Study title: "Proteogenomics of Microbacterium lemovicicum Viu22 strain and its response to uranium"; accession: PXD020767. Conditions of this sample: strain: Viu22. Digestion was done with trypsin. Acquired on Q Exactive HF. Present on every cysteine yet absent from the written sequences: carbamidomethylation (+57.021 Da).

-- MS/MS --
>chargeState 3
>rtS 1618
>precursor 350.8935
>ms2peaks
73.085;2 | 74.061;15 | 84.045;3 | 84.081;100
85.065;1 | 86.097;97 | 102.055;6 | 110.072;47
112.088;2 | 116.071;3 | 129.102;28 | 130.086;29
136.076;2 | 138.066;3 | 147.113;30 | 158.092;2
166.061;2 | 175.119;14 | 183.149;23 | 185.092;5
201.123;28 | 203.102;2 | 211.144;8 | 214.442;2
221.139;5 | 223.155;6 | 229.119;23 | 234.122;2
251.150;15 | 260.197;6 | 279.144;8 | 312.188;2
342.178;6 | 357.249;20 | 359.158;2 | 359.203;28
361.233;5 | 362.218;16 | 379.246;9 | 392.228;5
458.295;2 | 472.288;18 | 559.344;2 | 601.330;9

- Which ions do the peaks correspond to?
  147.113 → y1 +K
74.061 → y1++
260.197 → y2 +I
357.249 → y3 +P
458.295 → y4 +T
559.344 → y5 +T
379.246 → b3 +KIH
129.102 → y1-H2O
130.086 → y1-NH3
221.139 → y4-NH3++
361.233 → b3-H2O
362.218 → b3-NH3
183.149 → internal-PI-CO
185.092 → internal-TT-H2O
203.102 → internal-TT
211.144 → internal-PI
223.155 → internal-IH-CO
251.150 → internal-IH
84.081 → immonium K-NH3
86.097 → immonium L/I
110.072 → immonium H

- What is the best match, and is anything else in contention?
  #1 KIHITTPIK (very strong, 99%)